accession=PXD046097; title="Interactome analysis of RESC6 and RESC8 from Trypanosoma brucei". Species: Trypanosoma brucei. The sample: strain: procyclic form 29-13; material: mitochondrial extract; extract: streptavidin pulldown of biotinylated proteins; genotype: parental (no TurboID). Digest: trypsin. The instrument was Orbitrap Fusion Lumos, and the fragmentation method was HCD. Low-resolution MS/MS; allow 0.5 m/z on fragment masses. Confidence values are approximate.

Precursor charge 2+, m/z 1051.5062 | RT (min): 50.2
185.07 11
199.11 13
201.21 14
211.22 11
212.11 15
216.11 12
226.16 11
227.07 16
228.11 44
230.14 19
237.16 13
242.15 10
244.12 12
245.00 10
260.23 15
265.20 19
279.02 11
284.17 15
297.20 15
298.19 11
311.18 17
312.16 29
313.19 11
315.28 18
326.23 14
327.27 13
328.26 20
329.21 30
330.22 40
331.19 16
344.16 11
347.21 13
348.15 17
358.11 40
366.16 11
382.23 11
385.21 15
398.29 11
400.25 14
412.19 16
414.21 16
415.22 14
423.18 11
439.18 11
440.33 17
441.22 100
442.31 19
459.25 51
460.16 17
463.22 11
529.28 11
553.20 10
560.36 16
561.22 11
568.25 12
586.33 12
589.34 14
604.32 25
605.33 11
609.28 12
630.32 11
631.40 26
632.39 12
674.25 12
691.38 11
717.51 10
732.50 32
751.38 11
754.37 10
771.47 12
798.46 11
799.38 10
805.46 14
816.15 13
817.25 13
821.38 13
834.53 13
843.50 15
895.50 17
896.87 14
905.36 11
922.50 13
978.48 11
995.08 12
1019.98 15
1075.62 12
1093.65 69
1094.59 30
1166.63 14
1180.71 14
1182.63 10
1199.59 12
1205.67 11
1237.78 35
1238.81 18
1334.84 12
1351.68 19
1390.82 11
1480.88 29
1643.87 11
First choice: [Acetyl]-SDITYENGSPTYTGNTVLK
Estimated confidence: very high, 99%
Formula: C91H140N22O35
Calculated monoisotopic mass: 2100.9851 Da
Share of listed intensity explained: 39%
Bonds covered: 11 of 18
Precursor neutral mass: 2100.998 Da
Peaks accounted for: b4-H2O (441.22) | y10 (1093.65) | b4 (459.25) | b3 (358.11) | a3 (330.22) | y12 (1237.78) | y7 (732.50) | y10 M+1 (1094.59) | y14 (1480.88) | y6 (631.40) | b5-H2O (604.32) | y13 (1351.68) | y12 M+1 (1238.81) | b4 M+1 (460.16) | y8 (895.50) | b2-H2O (227.07) | y2 (260.23) | y11 (1180.71) | b8 (922.50) | y6 M+1 (632.39) | y10-H2O (1075.62) | b8-NH3 (905.36) | b6 (751.38) | b5-H2O M+1 (605.33) | y15 (1643.87)